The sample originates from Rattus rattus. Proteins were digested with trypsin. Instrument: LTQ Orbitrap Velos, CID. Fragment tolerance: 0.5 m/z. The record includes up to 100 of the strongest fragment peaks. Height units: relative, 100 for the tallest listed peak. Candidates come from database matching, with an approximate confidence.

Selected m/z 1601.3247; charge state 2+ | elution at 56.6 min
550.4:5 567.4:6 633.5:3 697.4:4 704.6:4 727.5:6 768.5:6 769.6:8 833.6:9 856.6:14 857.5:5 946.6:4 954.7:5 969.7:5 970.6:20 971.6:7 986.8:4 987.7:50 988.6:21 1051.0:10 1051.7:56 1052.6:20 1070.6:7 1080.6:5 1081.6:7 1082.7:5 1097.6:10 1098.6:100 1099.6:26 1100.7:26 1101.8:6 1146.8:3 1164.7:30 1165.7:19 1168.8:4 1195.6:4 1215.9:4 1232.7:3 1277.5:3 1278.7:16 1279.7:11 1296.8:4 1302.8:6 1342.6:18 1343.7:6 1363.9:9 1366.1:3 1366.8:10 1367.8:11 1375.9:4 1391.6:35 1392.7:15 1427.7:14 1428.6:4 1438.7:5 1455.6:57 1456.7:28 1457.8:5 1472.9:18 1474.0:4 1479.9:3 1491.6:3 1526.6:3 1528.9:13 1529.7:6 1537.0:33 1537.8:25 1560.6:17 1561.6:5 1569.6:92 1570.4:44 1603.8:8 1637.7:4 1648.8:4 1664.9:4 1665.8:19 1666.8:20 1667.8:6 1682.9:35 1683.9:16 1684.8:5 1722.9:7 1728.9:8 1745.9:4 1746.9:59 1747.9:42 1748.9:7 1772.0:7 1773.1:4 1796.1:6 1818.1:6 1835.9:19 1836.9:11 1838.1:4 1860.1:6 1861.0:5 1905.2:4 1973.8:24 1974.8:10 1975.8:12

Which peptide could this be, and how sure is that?
(+304.21)-VYC(+57.02)ENQPM(+15.99)LPIGLSDIPGEAM(+15.99)VK(+304.21)
Reliability: near certain

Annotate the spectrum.
y2: 550.4
y3: 697.4
y4: 768.5
y6: 954.7
y7: 1051.7
y8: 1164.7
y10: 1366.8
y11: 1479.9
y12: 1537.0
y14: 1746.9
y15: 1860.1
b2: 567.4
b3: 727.5
b4: 856.6
b5: 970.6
b6: 1098.6
b7: 1195.6
b8: 1342.6
b9: 1455.6
b11: 1665.8
b12: 1722.9
b13: 1835.9
y8-H2O: 1146.8
y14-H2O: 1728.9
b6-H2O: 1080.6
b6-NH3: 1081.6
b9-NH3: 1438.7
b11-NH3: 1648.8
a6: 1070.6
a9: 1427.7
b4 iso1: 857.5
b5 iso1: 971.6
y7 iso1: 1052.6
b6-NH3 iso1: 1082.7
b6 iso1: 1099.6
y8 iso1: 1165.7
b8 iso1: 1343.7
b9 iso1: 1456.7
y12 iso1: 1537.8
b11 iso1: 1666.8
y14 iso1: 1747.9
b13 iso1: 1836.9
y15 iso1: 1861.0

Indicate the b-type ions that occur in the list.
b2, b3, b4, b5, b6, b7, b8, b9, b11, b12 and b13.

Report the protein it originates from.
Casein kinase II subunit beta (Csnk2b, P67874, Rattus norvegicus), residues 112 to 134; number of other genes with the same peptide: 1.